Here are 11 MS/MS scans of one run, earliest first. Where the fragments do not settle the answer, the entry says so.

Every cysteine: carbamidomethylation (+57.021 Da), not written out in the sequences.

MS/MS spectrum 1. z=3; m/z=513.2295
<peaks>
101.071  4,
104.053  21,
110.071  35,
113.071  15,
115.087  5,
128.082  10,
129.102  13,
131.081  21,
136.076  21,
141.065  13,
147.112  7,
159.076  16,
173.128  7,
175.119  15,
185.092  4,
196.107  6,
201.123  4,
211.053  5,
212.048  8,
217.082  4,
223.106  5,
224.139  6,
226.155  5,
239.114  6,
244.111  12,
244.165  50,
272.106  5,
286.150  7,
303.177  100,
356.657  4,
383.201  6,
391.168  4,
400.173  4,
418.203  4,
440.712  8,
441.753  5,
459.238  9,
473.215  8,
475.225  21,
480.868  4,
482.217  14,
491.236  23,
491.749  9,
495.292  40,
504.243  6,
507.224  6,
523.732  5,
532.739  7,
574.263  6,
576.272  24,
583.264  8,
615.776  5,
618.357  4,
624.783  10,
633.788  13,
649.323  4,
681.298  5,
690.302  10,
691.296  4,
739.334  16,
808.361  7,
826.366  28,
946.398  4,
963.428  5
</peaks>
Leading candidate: not identified

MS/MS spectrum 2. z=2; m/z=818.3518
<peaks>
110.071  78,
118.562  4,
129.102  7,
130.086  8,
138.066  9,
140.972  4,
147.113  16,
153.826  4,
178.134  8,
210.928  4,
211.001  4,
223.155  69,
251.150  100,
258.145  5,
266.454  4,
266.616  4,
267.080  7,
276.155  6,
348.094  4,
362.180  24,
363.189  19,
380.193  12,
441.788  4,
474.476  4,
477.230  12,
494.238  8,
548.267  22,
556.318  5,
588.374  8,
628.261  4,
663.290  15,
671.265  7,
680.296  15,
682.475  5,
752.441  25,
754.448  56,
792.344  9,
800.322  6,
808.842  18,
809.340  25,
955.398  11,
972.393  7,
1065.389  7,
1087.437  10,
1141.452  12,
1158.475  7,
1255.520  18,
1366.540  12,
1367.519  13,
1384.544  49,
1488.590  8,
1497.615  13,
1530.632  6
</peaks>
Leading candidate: HLENGEYEDANSEK as its M+1 isotope
Estimated confidence: near certain, 99%
Next best: -
Peaks accounted for: 110.071 is Imm-H, 129.102 is y1-H2O, 130.086 is y1-NH3, 147.113 is y1, 223.155 is a2, 251.150 is b2, 258.145 is y2-H2O, 276.155 is y2, 362.180 is b3-H2O, 363.189 is y3, 380.193 is b3, 477.230 is y4, 494.238 is b4, 548.267 is y5, 628.261 is y11++, 663.290 is y6, 671.265 is b12-H2O++, 680.296 is b6, 792.344 is y7, 808.842 is precursor-H2O++, 809.340 is precursor-NH3++, 955.398 is y8, 972.393 is b8, 1087.437 is b9, 1141.452 is y10, 1158.475 is b10, 1255.520 is y11, 1366.540 is y12-H2O, 1367.519 is y12-NH3, 1384.544 is y12, 1488.590 is b13, 1497.615 is y13

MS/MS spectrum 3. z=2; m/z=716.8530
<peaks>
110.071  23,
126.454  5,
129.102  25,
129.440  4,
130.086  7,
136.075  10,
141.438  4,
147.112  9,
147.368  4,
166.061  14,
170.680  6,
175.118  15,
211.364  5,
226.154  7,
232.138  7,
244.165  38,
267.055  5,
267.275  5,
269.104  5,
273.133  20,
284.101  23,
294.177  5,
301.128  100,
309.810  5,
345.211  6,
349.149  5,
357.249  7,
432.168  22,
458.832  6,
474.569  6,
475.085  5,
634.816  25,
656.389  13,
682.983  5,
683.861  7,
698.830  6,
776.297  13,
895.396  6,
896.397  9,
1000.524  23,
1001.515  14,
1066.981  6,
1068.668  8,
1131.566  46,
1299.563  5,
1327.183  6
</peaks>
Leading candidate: YHMGDTAPITTPK as its M+1 isotope
Estimated confidence: near certain, 99%
Next best: -
Peaks accounted for: 110.071 is Imm-H, 129.102 is y1-H2O, 130.086 is y1-NH3, 136.075 is Imm-Y, 147.112 is y1, 226.154 is y2-H2O, 244.165 is y2, 269.104 is HM internal, 273.133 is a2, 301.128 is b2, 345.211 is y3, 432.168 is b3, 634.816 is y12++, 656.389 is y6, 776.297 is b7, 1000.524 is y10, 1131.566 is y11

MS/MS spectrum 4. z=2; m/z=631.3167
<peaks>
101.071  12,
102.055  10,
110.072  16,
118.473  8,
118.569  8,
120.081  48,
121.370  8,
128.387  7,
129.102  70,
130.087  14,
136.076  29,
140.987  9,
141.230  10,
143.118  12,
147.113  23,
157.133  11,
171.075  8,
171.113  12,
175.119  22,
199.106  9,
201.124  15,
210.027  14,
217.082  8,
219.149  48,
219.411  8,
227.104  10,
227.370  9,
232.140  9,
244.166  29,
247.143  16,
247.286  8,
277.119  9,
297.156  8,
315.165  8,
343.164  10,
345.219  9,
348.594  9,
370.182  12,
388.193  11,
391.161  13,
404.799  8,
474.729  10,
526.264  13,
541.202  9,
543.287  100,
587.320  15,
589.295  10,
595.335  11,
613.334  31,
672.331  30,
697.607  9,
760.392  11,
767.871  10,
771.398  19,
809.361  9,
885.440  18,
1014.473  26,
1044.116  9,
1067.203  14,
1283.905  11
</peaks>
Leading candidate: VFENVEPPSSR as its M+1 isotope
Estimated confidence: near certain, 99%
Next best: -
Peaks accounted for: 102.055 is Imm-E, 120.081 is Imm-F, 175.119 is y1, 219.149 is a2, 247.143 is b2, 391.161 is FEN internal, 526.264 is y5-NH3, 543.287 is y5, 589.295 is b5, 672.331 is y6, 771.398 is y7, 885.440 is y8, 1014.473 is y9

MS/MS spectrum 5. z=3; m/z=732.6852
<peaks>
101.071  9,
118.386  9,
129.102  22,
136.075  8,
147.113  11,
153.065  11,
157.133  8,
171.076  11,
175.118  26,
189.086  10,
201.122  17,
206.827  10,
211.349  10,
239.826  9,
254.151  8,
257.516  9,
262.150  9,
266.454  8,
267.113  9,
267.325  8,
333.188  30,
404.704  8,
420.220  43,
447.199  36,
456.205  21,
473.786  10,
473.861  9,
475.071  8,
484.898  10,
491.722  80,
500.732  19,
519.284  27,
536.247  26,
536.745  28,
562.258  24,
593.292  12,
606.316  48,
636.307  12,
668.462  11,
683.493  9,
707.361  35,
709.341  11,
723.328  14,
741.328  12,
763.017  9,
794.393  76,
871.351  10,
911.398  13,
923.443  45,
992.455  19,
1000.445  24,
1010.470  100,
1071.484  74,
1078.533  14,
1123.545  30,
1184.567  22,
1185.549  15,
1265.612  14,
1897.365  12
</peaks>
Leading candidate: HTGITCASTAAISESTSVSASR as its M+2 isotope
Estimated confidence: near certain, 99%
Next best: -
Peaks accounted for: 171.076 is ST-H2O internal, 175.118 is y1, 189.086 is ST internal, 201.122 is IS internal, 262.150 is y2, 333.188 is y3, 420.220 is y4, 456.205 is b9-H2O++, 491.722 is b10-H2O++, 500.732 is b10++, 519.284 is y5, 536.247 is b11++, 536.745 is b11++ 13C, 606.316 is y6, 636.307 is b13++, 707.361 is y7, 723.328 is b7-H2O, 741.328 is b7, 794.393 is y8, 911.398 is b9-H2O, 923.443 is y9, 992.455 is y10-H2O, 1000.445 is b10, 1010.470 is y10, 1071.484 is b11, 1123.545 is y11, 1184.567 is b12, 1265.612 is y13

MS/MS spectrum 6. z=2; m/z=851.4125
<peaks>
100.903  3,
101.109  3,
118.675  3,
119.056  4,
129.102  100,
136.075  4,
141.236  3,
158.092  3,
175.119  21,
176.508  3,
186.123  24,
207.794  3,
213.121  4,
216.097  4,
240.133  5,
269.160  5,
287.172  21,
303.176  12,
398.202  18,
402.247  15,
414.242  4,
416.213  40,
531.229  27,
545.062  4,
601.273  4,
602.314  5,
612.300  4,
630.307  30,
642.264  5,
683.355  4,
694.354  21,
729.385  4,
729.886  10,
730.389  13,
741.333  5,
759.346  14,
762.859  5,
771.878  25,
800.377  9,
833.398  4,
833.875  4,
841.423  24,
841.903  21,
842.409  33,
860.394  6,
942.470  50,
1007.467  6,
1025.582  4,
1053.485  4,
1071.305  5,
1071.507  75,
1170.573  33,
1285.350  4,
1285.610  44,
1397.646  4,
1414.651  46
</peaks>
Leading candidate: TGKEDVETFYEVQR as its M+1 isotope
Estimated confidence: near certain, 99%
Next best: -
Peaks accounted for: 136.075 is Imm-Y, 158.092 is y1-NH3, 175.119 is y1, 186.123 is GK internal, 269.160 is b3-H2O, 287.172 is b3, 303.176 is y2, 398.202 is b4-H2O, 402.247 is y3, 416.213 is b4, 602.314 is a6, 612.300 is b6-H2O, 630.307 is b6, 694.354 is y5, 741.333 is b7-H2O, 759.346 is b7, 762.859 is y12-H2O++, 771.878 is y12++, 800.377 is y13++, 841.423 is y6, 841.903 is precursor-H2O++, 842.409 is precursor-NH3++, 860.394 is b8, 942.470 is y7, 1007.467 is b9, 1053.485 is y8-H2O, 1071.507 is y8, 1170.573 is y9, 1285.610 is y10, 1397.646 is y11-NH3, 1414.651 is y11

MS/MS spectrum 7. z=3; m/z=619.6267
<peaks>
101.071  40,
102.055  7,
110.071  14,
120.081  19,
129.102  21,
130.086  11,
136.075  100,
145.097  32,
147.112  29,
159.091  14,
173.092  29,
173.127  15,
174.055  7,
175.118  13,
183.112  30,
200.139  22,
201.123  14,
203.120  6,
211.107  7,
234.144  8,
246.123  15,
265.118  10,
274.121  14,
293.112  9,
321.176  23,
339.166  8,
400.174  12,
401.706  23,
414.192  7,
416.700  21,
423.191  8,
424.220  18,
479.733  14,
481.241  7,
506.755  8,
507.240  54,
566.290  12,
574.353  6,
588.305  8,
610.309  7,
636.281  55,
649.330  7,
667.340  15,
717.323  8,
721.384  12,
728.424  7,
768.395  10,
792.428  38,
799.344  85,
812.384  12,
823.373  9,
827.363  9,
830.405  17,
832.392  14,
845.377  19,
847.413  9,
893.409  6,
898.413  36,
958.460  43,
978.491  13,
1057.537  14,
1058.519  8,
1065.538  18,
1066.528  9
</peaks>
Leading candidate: ISLHDTYQVYEGESSK as its M+1 isotope
Estimated confidence: near certain, 99%
Next best: -
Peaks accounted for: 101.071 is Imm-Q, 102.055 is Imm-E, 110.071 is Imm-H, 129.102 is y1-H2O, 130.086 is y1-NH3, 136.075 is Imm-Y, 147.112 is y1, 173.127 is a2, 183.112 is b2-H2O, 201.123 is b2, 234.144 is y2, 265.118 is TY internal, 293.112 is YE internal, 321.176 is y3, 400.174 is y7++, 479.733 is b8++, 507.240 is y5, 566.290 is b5, 636.281 is y6, 649.330 is b6-H2O, 667.340 is b6, 799.344 is y7, 812.384 is b7-H2O, 830.405 is b7, 898.413 is y8, 958.460 is b8, 1057.537 is b9

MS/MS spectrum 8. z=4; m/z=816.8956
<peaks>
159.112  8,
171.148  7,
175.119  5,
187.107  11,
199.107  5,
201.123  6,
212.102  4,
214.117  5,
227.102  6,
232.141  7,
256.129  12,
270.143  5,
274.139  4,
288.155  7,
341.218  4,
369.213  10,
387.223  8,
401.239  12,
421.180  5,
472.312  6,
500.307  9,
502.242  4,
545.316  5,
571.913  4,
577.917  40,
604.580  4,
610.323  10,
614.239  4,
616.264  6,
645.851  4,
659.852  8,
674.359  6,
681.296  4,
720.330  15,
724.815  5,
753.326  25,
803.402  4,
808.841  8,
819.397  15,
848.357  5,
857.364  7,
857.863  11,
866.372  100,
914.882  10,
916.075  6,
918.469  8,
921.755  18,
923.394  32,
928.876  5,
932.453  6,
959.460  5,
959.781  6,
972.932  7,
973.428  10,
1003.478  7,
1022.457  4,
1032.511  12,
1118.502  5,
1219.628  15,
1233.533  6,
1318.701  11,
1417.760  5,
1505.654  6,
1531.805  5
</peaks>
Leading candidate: VSSLLPGHEGLEVVNPEGSQDDAEEEANKGR as its M+2 isotope
Estimated confidence: near certain, 99%
Next best: -
Peaks accounted for: 159.112 is a2, 175.119 is y1, 187.107 is b2, 199.107 is PE-CO internal, 201.123 is SL internal, 212.102 is NP internal, 214.117 is VN internal, 227.102 is PE internal, 232.141 is y2, 256.129 is b3-H2O, 270.143 is SSL-H2O internal, 274.139 is b3, 288.155 is SSL internal, 369.213 is b4-H2O, 387.223 is b4, 401.239 is SSLL internal, 421.180 is PGHE internal, 472.312 is a5, 500.307 is b5, 502.242 is y9++, 545.316 is y5, 577.917 is y16+++, 610.323 is b12++, 614.239 is PEGSQD internal, 659.852 is b13++, 674.359 is y6, 681.296 is y12++, 724.815 is y13++, 753.326 is y14++, 803.402 is y7, 808.841 is y15-H2O++, 857.364 is y16-H2O++, 857.863 is y16-NH3++, 866.372 is y16++, 914.882 is y17-NH3++, 921.755 is y26+++, 923.394 is y17++, 932.453 is y8, 959.460 is y27+++, 972.932 is y18++, 973.428 is y18++ 13C, 1003.478 is y9, 1022.457 is y19++, 1118.502 is y10, 1219.628 is b12, 1233.533 is y11, 1318.701 is b13, 1417.760 is b14, 1505.654 is y14, 1531.805 is b15

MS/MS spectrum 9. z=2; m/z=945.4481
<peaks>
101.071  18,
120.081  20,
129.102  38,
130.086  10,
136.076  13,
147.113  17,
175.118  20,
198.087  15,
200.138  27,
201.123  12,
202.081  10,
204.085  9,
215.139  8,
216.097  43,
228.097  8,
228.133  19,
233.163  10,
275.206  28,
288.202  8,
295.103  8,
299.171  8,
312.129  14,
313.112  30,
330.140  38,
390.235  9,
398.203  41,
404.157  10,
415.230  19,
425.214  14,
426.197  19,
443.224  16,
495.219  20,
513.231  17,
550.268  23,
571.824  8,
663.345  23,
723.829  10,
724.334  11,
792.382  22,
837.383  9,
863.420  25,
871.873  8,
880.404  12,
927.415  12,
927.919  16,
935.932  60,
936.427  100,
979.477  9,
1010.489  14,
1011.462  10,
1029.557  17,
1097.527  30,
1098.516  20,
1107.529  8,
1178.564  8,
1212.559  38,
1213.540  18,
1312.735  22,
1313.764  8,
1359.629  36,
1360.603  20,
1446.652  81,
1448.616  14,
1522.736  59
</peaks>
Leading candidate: QSNISFDSFAELCDKK as its M+1 isotope
Estimated confidence: very likely, 90%
Next best: -
Peaks accounted for: 101.071 is a1, 120.081 is Imm-F, 129.102 is y1-H2O, 130.086 is y1-NH3, 147.113 is y1, 198.087 is b2-H2O, 200.138 is NI-CO internal, 201.123 is IS internal, 202.081 is SN internal, 216.097 is b2, 228.133 is NI internal, 275.206 is y2, 312.129 is b3-H2O, 313.112 is b3-NH3, 330.140 is b3, 390.235 is y3, 404.157 is CDK internal, 415.230 is a4, 425.214 is b4-H2O, 426.197 is b4-NH3, 443.224 is b4, 513.231 is b5-NH3, 550.268 is y4, 663.345 is y5, 723.829 is y12++, 724.334 is y12++ 13C, 792.382 is y6, 837.383 is y14++, 863.420 is y7, 871.873 is b15++, 935.932 is precursor-H2O++, 936.427 is precursor-NH3++, 1010.489 is y8, 1097.527 is y9, 1212.559 is y10, 1359.629 is y11, 1446.652 is y12

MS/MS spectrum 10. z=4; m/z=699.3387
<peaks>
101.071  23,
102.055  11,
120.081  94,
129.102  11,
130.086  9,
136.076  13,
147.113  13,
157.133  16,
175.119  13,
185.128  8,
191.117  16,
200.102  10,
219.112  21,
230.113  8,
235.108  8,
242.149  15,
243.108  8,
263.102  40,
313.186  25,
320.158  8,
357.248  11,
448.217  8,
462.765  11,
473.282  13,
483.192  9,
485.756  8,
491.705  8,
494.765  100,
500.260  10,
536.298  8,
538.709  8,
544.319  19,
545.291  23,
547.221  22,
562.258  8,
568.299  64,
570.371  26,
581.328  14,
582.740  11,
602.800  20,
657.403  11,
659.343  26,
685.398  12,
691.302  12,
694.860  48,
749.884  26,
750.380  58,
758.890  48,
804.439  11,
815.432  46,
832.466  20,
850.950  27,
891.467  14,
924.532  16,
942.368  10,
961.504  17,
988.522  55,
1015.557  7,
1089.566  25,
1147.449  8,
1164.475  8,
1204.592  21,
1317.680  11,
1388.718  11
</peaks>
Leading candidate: FATQNECNQAIQALDGAEFDGRPLK as its M+1 isotope
Estimated confidence: near certain, 99%
Next best: -
Peaks accounted for: 101.071 is Imm-Q, 102.055 is Imm-E, 120.081 is Imm-F, 129.102 is y1-H2O, 130.086 is y1-NH3, 147.113 is y1, 157.133 is AI-CO internal, 185.128 is AI internal, 191.117 is a2, 200.102 is QA internal, 219.112 is b2, 230.113 is TQ internal, 235.108 is FD-CO internal, 242.149 is IQ internal, 243.108 is QN internal, 263.102 is FD internal, 313.186 is QAI internal, 320.158 is b3, 357.248 is y3, 448.217 is b4, 545.291 is y10++, 562.258 is b5, 570.371 is y5, 602.800 is y11++, 659.343 is y12++, 685.398 is y6, 691.302 is b6, 694.860 is y13++, 749.884 is y14-H2O++, 750.380 is y14-NH3++, 758.890 is y14++, 815.432 is y15++, 832.466 is y7, 850.950 is y16++, 961.504 is y8, 1089.566 is y10, 1147.449 is b10-NH3, 1164.475 is b10, 1204.592 is y11, 1317.680 is y12, 1388.718 is y13

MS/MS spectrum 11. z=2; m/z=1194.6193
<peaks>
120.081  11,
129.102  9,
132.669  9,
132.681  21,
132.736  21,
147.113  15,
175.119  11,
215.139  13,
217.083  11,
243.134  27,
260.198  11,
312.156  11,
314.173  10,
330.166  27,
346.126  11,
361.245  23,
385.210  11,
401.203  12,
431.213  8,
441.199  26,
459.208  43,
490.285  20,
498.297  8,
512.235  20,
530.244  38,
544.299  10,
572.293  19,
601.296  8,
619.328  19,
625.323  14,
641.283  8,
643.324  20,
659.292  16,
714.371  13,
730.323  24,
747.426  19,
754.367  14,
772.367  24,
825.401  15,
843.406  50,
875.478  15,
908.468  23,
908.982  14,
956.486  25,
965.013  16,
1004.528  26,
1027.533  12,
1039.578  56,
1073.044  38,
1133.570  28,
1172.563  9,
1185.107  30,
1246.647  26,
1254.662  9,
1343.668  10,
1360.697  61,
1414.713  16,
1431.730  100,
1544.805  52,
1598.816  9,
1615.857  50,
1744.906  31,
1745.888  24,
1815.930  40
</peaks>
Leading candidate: IESELAEALANLEEQKEETLK as its M+1 isotope
Estimated confidence: near certain, 99%
Next best: -
Peaks accounted for: 129.102 is y1-H2O, 147.113 is y1, 215.139 is a2, 217.083 is ES internal, 243.134 is b2, 260.198 is y2, 312.156 is b3-H2O, 314.173 is ELA internal, 330.166 is b3, 346.126 is ESE internal, 361.245 is y3, 385.210 is LAEA internal, 401.203 is SELA internal, 431.213 is a4, 441.199 is b4-H2O, 459.208 is b4, 490.285 is y4, 544.299 is a5, 572.293 is b5, 619.328 is y5, 625.323 is b6-H2O, 643.324 is b6, 747.426 is y6, 754.367 is b7-H2O, 772.367 is b7, 825.401 is b8-H2O, 843.406 is b8, 875.478 is y7, 908.468 is y16++, 956.486 is b9, 965.013 is y17++, 1004.528 is y8, 1027.533 is b10, 1073.044 is y19++, 1133.570 is y9, 1185.107 is precursor-H2O++, 1246.647 is y10, 1254.662 is b12, 1343.668 is y11-NH3, 1360.697 is y11, 1414.713 is y12-NH3, 1431.730 is y12, 1544.805 is y13, 1598.816 is y14-NH3, 1615.857 is y14, 1744.906 is y15, 1815.930 is y16

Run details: The sample derives from Marchantia polymorpha. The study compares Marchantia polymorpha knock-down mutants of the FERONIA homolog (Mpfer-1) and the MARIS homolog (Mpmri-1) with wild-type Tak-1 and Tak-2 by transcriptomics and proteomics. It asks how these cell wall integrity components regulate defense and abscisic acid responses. Sample conditions: run type: fraction series; material: thallus with rhizoids; pooled conditions: Tak-1, Tak-2, Mpfer-1, Mpmri-1; extract: strong cation exchange fractionation; fraction: SCX fraction 7. Digest: trypsin. Mass spectrometer: Q Exactive Plus. Fragmentation method: HCD.